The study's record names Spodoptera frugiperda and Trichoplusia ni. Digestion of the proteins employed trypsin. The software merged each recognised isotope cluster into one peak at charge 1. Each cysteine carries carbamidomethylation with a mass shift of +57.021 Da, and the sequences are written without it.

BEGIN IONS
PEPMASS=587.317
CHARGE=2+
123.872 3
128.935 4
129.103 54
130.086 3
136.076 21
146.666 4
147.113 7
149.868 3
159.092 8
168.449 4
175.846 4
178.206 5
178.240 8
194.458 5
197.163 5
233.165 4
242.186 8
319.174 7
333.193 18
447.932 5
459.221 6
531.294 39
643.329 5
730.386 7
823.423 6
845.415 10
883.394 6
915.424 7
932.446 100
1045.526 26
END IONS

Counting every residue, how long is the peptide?
A total of 10 residues.

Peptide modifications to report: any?
Modifications to report: none.

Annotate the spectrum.
129.10 [y1-18] | 130.09 [y1-17] | 147.11 [y1] | 159.09 [imm W] | 242.19 [b2] | 333.19 [y2] | 531.29 [y4] | 730.39 [y6] | 823.42 [b8-18] | 845.42 [y7] | 915.42 [y8-17] | 932.45 [y8] | 1045.53 [y9]

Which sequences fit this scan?
KISDAQPTWK (high)

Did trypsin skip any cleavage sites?
n = 1; after K1.

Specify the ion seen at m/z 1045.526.
m/z 1045.526 = y9; the last 9 residues (ISDAQPTWK), charge 1+.